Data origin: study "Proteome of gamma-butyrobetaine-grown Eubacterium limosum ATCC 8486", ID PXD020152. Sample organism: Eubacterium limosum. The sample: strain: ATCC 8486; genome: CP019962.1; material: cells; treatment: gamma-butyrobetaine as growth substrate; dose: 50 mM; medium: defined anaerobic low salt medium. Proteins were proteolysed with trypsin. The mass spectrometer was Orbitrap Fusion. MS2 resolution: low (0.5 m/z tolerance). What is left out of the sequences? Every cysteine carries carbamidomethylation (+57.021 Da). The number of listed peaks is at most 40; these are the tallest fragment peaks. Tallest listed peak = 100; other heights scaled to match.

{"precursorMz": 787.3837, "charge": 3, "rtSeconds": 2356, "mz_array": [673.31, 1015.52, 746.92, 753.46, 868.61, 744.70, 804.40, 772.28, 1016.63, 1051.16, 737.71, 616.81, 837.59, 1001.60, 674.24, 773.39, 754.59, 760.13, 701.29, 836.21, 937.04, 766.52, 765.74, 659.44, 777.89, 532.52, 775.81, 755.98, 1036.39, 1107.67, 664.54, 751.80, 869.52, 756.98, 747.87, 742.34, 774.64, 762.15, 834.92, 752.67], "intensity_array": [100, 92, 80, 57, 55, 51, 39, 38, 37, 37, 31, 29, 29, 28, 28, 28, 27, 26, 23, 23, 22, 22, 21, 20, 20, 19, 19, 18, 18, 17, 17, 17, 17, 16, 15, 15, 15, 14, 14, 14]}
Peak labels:
753.46: y7
868.61: y8
1015.52: y9
772.28: b7
616.81: b11(2+)
673.31: b12(2+)
804.40: b14(2+)
1001.60: b18(2+)
1051.16: b19(2+)
1107.67: b20(2+)
754.59: y7+i
869.52: y8+i
1016.63: y9+i
Call: GMEHGMEPTDM(ox)LFDPLALVIK [favoured]
Observed mass: 2359.129 Da